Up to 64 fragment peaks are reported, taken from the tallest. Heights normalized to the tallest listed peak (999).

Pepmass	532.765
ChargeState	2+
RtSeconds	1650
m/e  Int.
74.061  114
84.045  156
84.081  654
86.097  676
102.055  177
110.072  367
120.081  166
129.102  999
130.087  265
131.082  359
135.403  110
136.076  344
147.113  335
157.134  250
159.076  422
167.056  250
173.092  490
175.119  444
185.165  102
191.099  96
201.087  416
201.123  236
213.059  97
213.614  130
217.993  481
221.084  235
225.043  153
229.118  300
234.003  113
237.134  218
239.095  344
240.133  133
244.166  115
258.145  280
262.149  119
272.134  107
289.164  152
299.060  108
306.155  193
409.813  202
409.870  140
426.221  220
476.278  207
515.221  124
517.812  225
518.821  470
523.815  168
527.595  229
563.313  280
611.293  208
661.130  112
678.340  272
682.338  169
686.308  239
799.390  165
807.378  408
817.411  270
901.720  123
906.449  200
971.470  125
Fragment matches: [(175.119, "y1"), (262.149, "y2"), (476.278, "y4"), (563.313, "y5"), (678.340, "y6"), (807.378, "y7"), (906.449, "y8"), (159.076, "b2"), (258.145, "b3"), (240.133, "b3-H2O"), (131.082, "a2"), (74.061, "immonium T"), (84.045, "immonium E-H2O"), (86.097, "immonium L/I"), (102.055, "immonium E")]
Peptide call: SAVEDSTLSR
Posterior probability: 99%
Other candidates: none
PTMs: none
Explained intensity: 28%
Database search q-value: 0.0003
Protein's organism: Mus musculus
Observed mass: 1063.515 Da

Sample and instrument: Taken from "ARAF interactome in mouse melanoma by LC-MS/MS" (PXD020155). Species: Mus musculus. Sample conditions: strain: NRAS-mutated mouse melanoma cells; material: cultured melanoma cells; medium: HAM F-12 with 10% fetal bovine serum; extract: anti-ARAF immunoprecipitation, on-bead tryptic digest. Protein digestion was performed with trypsin. Precursors were fragmented using HCD; instrument: Q Exactive HF-X.